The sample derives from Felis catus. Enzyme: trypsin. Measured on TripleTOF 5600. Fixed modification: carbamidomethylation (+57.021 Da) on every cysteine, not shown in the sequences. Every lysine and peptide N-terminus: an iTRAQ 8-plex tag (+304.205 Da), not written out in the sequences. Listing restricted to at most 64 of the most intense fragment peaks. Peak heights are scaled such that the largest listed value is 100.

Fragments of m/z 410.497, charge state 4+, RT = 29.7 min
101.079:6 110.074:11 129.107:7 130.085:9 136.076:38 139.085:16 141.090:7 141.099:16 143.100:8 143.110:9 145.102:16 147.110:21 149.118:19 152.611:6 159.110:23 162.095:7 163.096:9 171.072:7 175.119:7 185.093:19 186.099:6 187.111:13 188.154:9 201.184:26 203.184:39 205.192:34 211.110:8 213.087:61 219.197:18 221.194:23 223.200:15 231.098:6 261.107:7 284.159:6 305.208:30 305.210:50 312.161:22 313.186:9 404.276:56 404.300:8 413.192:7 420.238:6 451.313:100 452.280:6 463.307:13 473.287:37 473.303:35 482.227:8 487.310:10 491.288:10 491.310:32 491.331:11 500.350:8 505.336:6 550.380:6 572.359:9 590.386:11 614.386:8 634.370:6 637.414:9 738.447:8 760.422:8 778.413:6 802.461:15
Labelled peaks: y1 = 451.313; y2 = 550.380; y3 = 637.414; y4 = 738.447; b1 = 404.276; b2 = 491.310; b3 = 590.386; b5 = 802.461; b2-H2O = 473.303; b3-H2O = 572.359; a2 = 463.307; int. SVP = 284.159; whole tag = 305.210
Call: VSVPDVTSVK
Match confidence: 90%
Chemical formula: C59[13C]14H127N17[15N]2O22 | Matched intensity: 32% | Cleavages seen: 8 of 9 | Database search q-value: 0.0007 | Protein match: Titin (TTN, A0ABI8A553) | Position in protein: 2459-2468 | Observed mass: 1637.959 Da